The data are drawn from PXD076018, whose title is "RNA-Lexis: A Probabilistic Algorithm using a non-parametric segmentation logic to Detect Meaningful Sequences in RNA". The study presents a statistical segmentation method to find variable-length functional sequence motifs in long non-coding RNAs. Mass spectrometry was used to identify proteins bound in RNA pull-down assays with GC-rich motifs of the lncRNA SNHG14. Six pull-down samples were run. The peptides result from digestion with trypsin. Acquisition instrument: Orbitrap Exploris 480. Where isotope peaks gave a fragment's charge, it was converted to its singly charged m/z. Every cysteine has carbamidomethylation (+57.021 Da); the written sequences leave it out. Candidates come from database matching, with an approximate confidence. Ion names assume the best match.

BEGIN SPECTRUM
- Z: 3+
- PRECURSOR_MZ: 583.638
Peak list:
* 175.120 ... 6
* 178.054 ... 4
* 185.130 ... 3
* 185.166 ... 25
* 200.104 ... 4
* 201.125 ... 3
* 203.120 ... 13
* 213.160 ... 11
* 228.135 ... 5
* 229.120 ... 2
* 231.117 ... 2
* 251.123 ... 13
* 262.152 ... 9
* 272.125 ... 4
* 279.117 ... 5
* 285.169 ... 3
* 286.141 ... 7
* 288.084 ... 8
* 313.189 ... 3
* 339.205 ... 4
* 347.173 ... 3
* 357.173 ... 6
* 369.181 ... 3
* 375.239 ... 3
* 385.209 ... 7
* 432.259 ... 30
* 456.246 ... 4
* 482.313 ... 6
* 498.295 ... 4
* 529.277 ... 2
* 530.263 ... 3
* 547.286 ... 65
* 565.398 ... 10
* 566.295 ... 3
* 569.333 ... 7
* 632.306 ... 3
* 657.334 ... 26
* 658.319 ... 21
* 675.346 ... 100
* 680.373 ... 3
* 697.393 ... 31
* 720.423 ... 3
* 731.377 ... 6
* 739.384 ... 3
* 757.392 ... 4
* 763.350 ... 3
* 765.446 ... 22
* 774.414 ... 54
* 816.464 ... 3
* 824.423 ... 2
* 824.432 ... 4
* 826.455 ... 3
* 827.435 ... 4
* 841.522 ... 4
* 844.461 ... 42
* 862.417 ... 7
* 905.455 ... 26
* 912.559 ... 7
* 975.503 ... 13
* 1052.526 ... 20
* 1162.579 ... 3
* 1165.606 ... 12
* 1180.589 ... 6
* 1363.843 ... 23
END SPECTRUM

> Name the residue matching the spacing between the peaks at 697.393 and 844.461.
The separation is 147.068, consistent with phenylalanine (F) at residue mass 147.068.

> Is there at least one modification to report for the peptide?
Yes, modified as follows: deamidation on N12.

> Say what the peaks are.
175.120 y1 | 262.152 y2 | 375.239 y3 | 432.259 y4 | 547.286 y5 | 675.346 y6 | 774.414 y7 | 905.455 y8 | 1052.526 y9 | 1180.589 y10 | 213.160 b2 | 385.209 b4 | 498.295 b5 | 569.333 b6 | 697.393 b7 | 844.461 b8 | 975.503 b9 | 529.277 y5-H2O | 530.263 y5-NH3 | 657.334 y6-H2O | 658.319 y6-NH3 | 757.392 y7-NH3 | 1162.579 y10-H2O | 826.455 b8-H2O | 827.435 b8-NH3 | 185.166 a2 | 816.464 a8 | 185.130 LA internal | 200.104 AQ internal | 201.125 LS internal | 228.135 VQ internal | 229.120 DL internal | 231.117 MV internal | 251.123 FM-CO internal | 272.125 VGD internal | 279.117 FM internal | 286.141 GDL internal | 313.189 LAQ internal | 347.173 AQF internal

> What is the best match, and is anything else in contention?
IVGDLAQFMVQN[Deamidated]GLSR 99%

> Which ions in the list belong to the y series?
y1, y2, y3, y4, y5, y6, y7, y8, y9 and y10.

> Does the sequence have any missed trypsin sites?
Zero missed sites.

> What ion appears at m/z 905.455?
m/z 905.455 is assigned as y8, that is, the last 8 residues (MVQNGLSR), charge 1+.